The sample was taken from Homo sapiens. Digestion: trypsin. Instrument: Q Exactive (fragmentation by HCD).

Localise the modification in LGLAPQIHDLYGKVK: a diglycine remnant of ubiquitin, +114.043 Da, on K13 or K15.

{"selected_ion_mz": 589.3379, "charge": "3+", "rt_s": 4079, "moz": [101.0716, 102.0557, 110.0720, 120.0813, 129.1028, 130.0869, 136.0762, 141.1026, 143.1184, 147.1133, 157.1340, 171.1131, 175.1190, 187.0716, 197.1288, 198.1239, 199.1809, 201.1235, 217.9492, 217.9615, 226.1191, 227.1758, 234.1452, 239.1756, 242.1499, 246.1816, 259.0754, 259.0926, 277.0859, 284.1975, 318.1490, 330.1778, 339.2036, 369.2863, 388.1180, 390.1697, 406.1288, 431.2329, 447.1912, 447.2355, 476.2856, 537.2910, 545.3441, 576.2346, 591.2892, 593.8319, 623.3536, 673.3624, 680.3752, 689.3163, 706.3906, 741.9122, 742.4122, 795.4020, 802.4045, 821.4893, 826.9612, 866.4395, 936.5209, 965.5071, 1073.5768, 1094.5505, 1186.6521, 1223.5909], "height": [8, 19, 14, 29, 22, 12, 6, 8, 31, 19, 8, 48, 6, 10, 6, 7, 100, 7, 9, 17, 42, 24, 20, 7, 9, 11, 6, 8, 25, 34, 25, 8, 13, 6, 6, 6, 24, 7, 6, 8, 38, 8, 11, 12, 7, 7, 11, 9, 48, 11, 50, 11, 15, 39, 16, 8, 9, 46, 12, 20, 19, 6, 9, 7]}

The site that agrees with y1 at 147.1133 and y2 at 246.1816 is K13 and not K15. The location is K13: LGLAPQIHDLYGK[+114.0429]VK.

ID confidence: confident, 99%
Fragment ions: 706.3906 = y11^2+, 171.1131 = b2, 284.1975 = b3, 143.1184 = a2, 129.1028 = y1-18, 1073.5768 = y8, 147.1133 = y1, 742.4122 = y12^2+ isotope, 110.0720 = immonium H, 339.2036 = internal PQI, 936.5209 = y7, 130.0869 = y1-17, 246.1816 = y2, 741.9122 = y12^2+, 545.3441 = y4, 1186.6521 = y9, 242.1499 = internal GLA, 826.9612 = y14^2+, 537.2910 = y8^2+, 101.0716 = immonium Q, 821.4893 = y6, 593.8319 = y9^2+, 591.2892 = internal PQIHD, 136.0762 = immonium Y